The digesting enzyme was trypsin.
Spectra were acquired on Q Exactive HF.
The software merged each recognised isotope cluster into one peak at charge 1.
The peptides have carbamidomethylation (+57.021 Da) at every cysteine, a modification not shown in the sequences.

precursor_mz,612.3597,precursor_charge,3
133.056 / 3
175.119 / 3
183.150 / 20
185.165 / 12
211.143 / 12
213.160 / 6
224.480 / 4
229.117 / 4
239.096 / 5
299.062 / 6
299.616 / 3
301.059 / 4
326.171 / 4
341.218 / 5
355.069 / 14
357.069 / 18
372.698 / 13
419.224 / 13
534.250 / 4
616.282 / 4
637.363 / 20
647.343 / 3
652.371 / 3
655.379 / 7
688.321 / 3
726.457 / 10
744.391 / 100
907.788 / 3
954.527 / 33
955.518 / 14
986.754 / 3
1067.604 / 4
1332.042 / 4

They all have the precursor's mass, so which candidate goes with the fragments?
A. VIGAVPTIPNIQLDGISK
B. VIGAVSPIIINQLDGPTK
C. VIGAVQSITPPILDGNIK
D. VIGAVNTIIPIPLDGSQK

The peptide is VIGAVNTIIPIPLDGSQK (D). Looking at matched b and y ions, we get 2 for A, 2 for B, 4 for C and 10 for D.

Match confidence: firm
Annotated peaks:
183.150	int IP-28
185.165	a2
211.143	int IP
213.160	b2
229.117	int LD
326.171	int PLD
341.218	b4
372.698	y7(2+)
419.224	y4
534.250	y5
637.363	b7-18
647.343	y6
655.379	b7
744.391	y7
954.527	y9
1067.604	y10